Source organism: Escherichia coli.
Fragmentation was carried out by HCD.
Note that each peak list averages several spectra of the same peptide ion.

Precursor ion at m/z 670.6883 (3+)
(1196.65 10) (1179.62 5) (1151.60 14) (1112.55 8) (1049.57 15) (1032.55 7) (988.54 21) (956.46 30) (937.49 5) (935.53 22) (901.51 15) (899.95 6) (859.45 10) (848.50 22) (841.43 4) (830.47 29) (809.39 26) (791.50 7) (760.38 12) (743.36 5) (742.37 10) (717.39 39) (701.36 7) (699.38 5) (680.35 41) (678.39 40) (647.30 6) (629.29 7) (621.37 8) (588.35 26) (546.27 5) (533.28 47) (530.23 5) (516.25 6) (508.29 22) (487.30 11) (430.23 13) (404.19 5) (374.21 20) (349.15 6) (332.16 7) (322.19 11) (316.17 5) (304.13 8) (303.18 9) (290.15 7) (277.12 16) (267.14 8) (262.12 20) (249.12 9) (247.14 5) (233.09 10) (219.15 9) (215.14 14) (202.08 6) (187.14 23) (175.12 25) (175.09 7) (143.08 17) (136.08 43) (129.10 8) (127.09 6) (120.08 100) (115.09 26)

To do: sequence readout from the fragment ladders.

The precursor ion (m/z 670.6883, charge 3+) has a neutral mass of 2009.043 Da.

Beginning at water plus a proton (19.018), read the y ions from the C-terminus:
y1 175.12: +156.10 = R
y2 303.18: +128.06 = Q
y3 374.21: +71.03 = A
y4 487.30: +113.09 = L/I
y5 588.35: +101.05 = T
y6 717.39: +129.04 = E
y7 830.47: +113.08 = L/I
y8 901.51: +71.04 = A
y9 988.54: +87.03 = S
y10 1151.60: +163.06 = Y
From the final y ion to the full peptide (MH+): 858.45 = residues not identified by this step

Reading from the N-terminal end, the b series starts at a proton (1.007):
b 647.30: +646.29 = residues not identified by this step
b 760.38: +113.08 = L/I
b 859.45: +99.07 = V

Reading, N- to C-terminus: <646.29>LVYSALETLAQR (unresolved stretches are given as masses). Any L could be I.

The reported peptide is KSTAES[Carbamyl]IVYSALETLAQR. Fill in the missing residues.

646.29: KSTAES[Carbamyl], 646.292 by calculation
Total: 2009.043 Da calculated, 2009.043 Da from the precursor.

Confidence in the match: high, 99%
Matched peaks: {"136.08": "imm. Y", "175.12": "y1", "303.18": "y2", "374.21": "y3", "430.23": "b8++", "487.30": "y4", "546.27": "b10-H2O++", "588.35": "y5", "629.29": "b6-H2O", "647.30": "b6", "699.38": "y6-H2O", "717.39": "y6", "742.37": "b7-H2O", "743.36": "b7-H2O isotope", "760.38": "b7", "830.47": "y7", "841.43": "b8-H2O", "859.45": "b8", "901.51": "y8", "988.54": "y9", "1151.60": "y10"}